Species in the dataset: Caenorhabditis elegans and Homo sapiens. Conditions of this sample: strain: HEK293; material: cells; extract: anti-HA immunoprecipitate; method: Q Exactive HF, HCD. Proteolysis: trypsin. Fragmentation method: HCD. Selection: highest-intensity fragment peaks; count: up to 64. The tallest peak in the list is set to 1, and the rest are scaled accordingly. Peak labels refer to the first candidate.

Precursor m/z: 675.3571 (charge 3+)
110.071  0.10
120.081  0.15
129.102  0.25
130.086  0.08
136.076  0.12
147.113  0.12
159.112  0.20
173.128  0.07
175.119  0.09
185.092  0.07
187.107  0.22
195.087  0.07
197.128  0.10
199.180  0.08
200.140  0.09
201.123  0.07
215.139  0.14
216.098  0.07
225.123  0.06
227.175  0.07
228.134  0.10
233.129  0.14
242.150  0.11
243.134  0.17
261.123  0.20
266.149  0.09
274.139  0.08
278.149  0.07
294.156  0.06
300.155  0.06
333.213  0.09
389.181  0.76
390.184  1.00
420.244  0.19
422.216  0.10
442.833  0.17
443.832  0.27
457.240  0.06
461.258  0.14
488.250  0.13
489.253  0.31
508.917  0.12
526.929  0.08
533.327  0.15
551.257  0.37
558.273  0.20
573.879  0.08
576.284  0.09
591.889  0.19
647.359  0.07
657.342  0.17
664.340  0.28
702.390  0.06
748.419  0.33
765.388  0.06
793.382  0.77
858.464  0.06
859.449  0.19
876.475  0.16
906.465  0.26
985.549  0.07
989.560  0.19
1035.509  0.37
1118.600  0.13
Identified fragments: 147.113 = y1 +K, 333.213 = y2 +K[Carboxymethyl], 420.244 = y3 +S, 533.327 = y4 +L, 748.419 = y6 +SQ, 876.475 = y7 +Q, 989.560 = y8 +L, 1118.600 = y9 +E, 195.087 = b2 +HG, 294.156 = b3 +V, 422.216 = b4 +Q, 551.257 = b5 +E, 664.340 = b6 +L, 793.382 = b7 +E, 906.465 = b8 +I, 1035.509 = b9 +E, 129.102 = y1-H2O, 130.086 = y1-NH3, 858.464 = y7-H2O, 859.449 = y7-NH3, 765.388 = a7, 457.240 = int(LQSQ), 110.071 = Imm-H
Match: HGVQELEIELQSQLSK[Carboxymethyl]K
Confidence: favoured